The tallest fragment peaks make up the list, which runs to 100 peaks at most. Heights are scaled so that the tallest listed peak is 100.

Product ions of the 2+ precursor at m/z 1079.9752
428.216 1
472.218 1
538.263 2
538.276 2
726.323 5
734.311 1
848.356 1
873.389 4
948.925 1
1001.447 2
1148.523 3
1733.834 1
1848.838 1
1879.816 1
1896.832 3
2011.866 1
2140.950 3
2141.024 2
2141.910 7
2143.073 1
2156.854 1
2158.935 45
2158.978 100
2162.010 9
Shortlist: {"FDGTAQNNYFQFGMGNYGK": "90%"}
Chemical formula: C97H131N25O30S | Calculated monoisotopic mass: 2157.9214 Da | Mass error: +6.7 ppm | Bonds covered: 9 of 18 | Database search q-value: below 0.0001 | Neutral mass: 2157.936 Da | Residues whose order the peaks leave open: G3-N7, G13-M14, G15-K19
Annotation: prec+ (2158.935); y7+ (726.323); y8+ (873.389); y10+ (1148.523); y17+ (1896.832); y9+ (1001.447); y5+ (538.263); y18+ (2011.866); b7+ (734.311); b8+ (848.356); y17++ (948.925); y17-NH3+ (1879.816)

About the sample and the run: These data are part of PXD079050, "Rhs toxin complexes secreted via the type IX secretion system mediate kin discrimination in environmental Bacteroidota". Derived from Chryseobacterium nematophagum. The sample: material: culture supernatant (secreted proteins); time: overnight culture; extract: TCA precipitation. The peptides result from digestion with trypsin. Instrument of acquisition: timsTOF HT.